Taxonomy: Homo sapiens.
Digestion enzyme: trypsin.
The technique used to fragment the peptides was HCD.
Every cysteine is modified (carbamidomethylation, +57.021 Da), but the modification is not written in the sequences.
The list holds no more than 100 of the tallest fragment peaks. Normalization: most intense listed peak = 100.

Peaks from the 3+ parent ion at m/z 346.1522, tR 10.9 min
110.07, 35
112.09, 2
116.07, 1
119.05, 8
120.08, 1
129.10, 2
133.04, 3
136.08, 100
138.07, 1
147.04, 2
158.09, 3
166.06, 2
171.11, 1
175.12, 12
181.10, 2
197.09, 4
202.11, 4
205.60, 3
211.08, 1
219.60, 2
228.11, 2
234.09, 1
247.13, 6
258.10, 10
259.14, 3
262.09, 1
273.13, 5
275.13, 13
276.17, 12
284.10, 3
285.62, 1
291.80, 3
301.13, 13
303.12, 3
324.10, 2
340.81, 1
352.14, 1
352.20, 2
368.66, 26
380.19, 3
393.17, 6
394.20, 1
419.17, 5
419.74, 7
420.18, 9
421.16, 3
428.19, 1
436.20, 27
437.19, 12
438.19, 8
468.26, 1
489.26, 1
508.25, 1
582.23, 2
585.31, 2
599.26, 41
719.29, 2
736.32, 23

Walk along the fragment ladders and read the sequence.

The neutral mass is 1035.435 Da for the 3+ precursor at m/z 346.1522.

y series, read from the C-terminus, beginning at water plus a proton (19.018):
y1 175.12: +156.10 = R
y2 276.17: +101.05 = T
y3 436.20: +160.03 = C(+57.02)
y4 599.26: +163.06 = Y
y5 736.32: +137.06 = H
Between the last y ion and the whole peptide (MH+): 300.12 = possibly H + Y, or N + W

From a start of one proton (1.007), the b ions read from the N-terminal end:
b2 301.13: +300.12 = possibly H + Y, or N + W
b3 438.19: +137.06 = H

From these steps alone: <gap 300.12>HYCTR.

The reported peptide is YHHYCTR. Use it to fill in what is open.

- YH: calculated 300.122, observed 300.12
The peptide's calculated mass is 1035.434 Da.

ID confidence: 0.99
Peak identities:
110.07 immonium H
112.09 immonium R-NH3
133.04 immonium C(cam)
136.08 immonium Y
158.09 y1-NH3
175.12 y1
219.60 b3++
234.09 internal-CT-CO
247.13 internal-HH-CO
259.14 y2-NH3
262.09 internal-CT
273.13 a2
275.13 internal-HH
276.17 y2
291.80 y6+++
301.13 b2
324.10 internal-YC
368.66 y5++
419.17 y3-NH3
420.18 b3-H2O
428.19 y6-H2O++
436.20 y3
437.19 y6++
438.19 b3
582.23 y4-NH3
599.26 y4
719.29 y5-NH3
736.32 y5